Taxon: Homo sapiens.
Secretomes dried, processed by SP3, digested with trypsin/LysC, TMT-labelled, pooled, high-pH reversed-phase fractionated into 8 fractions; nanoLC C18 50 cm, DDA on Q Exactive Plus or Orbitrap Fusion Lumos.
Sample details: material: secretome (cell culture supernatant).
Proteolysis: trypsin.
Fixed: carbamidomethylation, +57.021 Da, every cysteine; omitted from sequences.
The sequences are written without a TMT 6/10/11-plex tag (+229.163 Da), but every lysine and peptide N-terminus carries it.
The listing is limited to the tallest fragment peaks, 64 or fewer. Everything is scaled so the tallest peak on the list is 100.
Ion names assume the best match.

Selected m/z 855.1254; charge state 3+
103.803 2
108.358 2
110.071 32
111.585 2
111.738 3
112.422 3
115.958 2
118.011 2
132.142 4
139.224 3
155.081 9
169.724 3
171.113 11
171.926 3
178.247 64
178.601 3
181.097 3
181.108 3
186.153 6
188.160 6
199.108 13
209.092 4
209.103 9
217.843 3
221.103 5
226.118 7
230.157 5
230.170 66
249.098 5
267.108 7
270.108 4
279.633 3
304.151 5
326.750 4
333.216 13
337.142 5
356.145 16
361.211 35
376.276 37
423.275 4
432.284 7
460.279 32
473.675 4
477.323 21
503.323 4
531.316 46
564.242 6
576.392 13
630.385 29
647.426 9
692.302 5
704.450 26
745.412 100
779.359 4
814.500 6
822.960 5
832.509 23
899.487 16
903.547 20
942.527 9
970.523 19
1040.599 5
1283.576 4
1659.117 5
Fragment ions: 376.276 (y1+ +K) | 477.323 (y2+ +T) | 576.392 (y3+ +V) | 647.426 (y4+ +A) | 704.450 (y5+ +G) | 832.509 (y6+ +Q) | 903.547 (y7+ +A) | 1040.599 (y8+ +H) | 361.211 (b1+ +M) | 460.279 (b2+ +V) | 531.316 (b3+ +A) | 630.385 (b4+ +V) | 745.412 (b5+ +D) | 899.487 (b7+ +PG) | 970.523 (b8+ +A) | 230.157 (y2-H2O++) | 814.500 (y6-H2O+) | 333.216 (a1+) | 432.284 (a2+) | 503.323 (a3+) | 942.527 (a8+) | 155.081 (int. PG) | 171.113 (int. VA) | 181.097 (int. PT-H2O) | 181.108 (int. HA-CO) | 199.108 (int. PT) | 209.103 (int. HA) | 226.118 (int. PGA) | 249.098 (int. EH-H2O) | 267.108 (int. EH) | 270.108 (int. DPG) | 356.145 (int. PEE) | 564.242 (int. PEEHA) | 692.302 (int. PEEHAQ) | 110.071 (imm. H) | 230.170 (cleaved tag)
Top candidate: MVAVDPGAPTPEEHAQGAVTK
Confidence: secure, 99%
Runners-up: -
Precursor error: +1.0 ppm; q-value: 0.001; Source protein: Inositol-trisphosphate 3-kinase C (ITPKC, Q96DU7); Taxon: Homo sapiens; Precursor neutral mass: 2562.354 Da; Order not shown by the fragments: P6-G7, P9-E13